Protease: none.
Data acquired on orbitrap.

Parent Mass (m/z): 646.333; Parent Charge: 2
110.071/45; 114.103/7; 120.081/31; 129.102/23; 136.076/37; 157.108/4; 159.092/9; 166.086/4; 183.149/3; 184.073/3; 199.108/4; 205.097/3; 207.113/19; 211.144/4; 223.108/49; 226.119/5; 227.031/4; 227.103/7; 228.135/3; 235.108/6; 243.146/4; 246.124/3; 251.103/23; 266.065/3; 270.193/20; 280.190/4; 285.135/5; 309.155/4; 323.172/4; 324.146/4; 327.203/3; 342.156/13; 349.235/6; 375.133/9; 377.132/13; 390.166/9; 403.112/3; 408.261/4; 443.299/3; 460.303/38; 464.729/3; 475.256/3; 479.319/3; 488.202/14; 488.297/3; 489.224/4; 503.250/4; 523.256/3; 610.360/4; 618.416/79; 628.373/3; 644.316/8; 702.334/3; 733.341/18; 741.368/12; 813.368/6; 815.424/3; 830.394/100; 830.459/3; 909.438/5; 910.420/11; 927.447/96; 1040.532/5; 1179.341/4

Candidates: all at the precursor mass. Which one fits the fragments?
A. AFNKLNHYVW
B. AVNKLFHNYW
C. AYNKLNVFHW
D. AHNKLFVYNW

The answer is C, AYNKLNVFHW. How many b and y ions does each candidate match? 1 for A, 1 for B, 6 for C and 1 for D.

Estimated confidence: very strong, 98%
Fragment matches:
110.07: imm(H)
120.08: imm(F)
136.08: imm(Y)
159.09: imm(W)
205.10: y1
207.11: a2
235.11: b2
324.15: y2-18
327.20: internal-LNV
342.16: y2
489.22: y3
702.33: y5
815.42: y6
1040.53: y8-17